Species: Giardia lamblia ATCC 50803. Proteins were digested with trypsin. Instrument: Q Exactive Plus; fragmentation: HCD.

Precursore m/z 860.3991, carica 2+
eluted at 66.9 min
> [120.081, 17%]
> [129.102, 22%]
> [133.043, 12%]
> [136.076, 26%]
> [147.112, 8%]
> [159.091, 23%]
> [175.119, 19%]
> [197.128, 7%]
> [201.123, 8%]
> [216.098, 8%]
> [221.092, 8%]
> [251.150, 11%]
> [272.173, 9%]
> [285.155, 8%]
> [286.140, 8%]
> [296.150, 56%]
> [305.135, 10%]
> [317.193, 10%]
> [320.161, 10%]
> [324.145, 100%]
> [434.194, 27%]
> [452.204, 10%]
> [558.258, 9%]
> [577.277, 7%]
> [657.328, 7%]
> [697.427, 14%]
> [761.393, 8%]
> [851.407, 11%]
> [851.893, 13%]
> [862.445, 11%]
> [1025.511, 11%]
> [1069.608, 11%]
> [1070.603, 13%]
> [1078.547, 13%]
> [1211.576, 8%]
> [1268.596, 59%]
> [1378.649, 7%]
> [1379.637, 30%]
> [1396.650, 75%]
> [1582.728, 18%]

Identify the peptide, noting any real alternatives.
- HWQGGEYTALMEAAR (confidence 0.99)

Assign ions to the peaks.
{"b2": 324.145, "y13": 1396.650, "y12": 1268.596, "a2": 296.150, "y13-NH3": 1379.637, "b3-H2O": 434.194, "imm(Y)": 136.076, "imm(W)": 159.091, "y1": 175.119, "y14": 1582.728, "p-NH3 2+": 851.893, "y9": 1025.511, "y8": 862.445, "b3": 452.204, "y3": 317.193, "y7": 761.393, "y11": 1211.576, "y13-H2O": 1378.649, "y5": 577.277}

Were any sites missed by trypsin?
No missed sites.

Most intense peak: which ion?
m/z 324.145 is assigned as b2, that is, the first 2 residues (HW), charge 1+.

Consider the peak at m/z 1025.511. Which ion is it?
m/z 1025.511, ion y9, the last 9 residues (YTALMEAAR), charge 1+.